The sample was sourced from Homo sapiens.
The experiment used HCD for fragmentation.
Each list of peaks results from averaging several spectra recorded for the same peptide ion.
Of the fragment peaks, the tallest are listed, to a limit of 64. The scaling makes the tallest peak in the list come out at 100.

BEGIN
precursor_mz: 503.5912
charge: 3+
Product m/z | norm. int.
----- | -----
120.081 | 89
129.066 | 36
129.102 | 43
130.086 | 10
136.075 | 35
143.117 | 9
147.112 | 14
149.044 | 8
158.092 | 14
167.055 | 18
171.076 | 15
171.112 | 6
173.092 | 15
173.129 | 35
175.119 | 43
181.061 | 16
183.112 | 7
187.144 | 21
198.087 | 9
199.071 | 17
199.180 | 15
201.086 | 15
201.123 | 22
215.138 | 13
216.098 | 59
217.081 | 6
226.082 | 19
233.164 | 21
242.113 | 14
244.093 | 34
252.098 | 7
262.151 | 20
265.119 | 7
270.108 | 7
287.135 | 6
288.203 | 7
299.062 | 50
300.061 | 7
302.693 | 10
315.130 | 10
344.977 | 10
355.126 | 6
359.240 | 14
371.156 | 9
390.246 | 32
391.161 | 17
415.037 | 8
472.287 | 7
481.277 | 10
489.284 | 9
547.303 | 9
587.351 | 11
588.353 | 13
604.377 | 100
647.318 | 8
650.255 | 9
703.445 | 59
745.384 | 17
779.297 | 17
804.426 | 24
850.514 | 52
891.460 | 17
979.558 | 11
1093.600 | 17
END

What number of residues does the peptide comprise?
It has 13 residues.

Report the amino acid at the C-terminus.
Aspartate, D.

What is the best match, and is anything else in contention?
TNAENEFVTIKKD, 99%

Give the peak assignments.
y5 604.38 | immonium F 120.08 | b2 216.10 | y6 703.45 | y7 850.51 | y3 390.25 | y2 262.15 | b2-NH3 199.07 | int. NEF 391.16 | y9 1093.60 | y5-NH3 587.35 | y8 979.56 | y5^2+ 302.69 | int. NAE 315.13 | y8-H2O^2+ 481.28 | b2-H2O 198.09 | y9^2+ 547.30 | b3-NH3 270.11 | b3 287.14

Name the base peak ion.
m/z 604.377 is assigned as y5, that is, the last 5 residues (TIKKD), charge 1+.

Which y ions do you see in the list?
y2, y3, y5, y6, y7, y8 and y9.

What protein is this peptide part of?
Keratin, type II cytoskeletal 1 (KRT1, P04264), residues 278 to 290.

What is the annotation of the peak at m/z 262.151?
It is y2 at m/z 262.151: the last 2 residues (KD), charge 1+.